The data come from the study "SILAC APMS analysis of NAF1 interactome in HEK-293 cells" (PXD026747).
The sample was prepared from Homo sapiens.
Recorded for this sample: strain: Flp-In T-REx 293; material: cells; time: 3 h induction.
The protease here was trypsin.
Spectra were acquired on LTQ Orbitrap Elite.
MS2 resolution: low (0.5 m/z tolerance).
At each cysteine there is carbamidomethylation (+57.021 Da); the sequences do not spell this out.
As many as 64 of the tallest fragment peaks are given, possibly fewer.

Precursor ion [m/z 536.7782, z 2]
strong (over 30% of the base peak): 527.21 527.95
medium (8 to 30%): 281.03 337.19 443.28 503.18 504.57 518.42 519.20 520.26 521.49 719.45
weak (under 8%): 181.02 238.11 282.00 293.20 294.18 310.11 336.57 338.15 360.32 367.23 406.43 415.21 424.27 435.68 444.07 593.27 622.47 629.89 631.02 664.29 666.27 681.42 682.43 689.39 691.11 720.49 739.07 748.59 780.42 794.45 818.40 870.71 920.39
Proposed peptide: EYNFIKMK
Est. probability: 95%
Molecular formula: C50H77N11O13S | Calculated mass: 1071.5423 Da | Precursor error: -0.4 ppm | Intensity explained: 41% | Cleavages seen: 3 of 7 | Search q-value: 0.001 | Organism: Homo sapiens | Neutral mass: 1071.542 Da | Stretches of unproven order: E1-Y2, I5-K8
Ion assignments: 519.20 y4, 520.26 y4 13C, 527.95 p-H2O 2+, 666.27 y5, 780.42 y6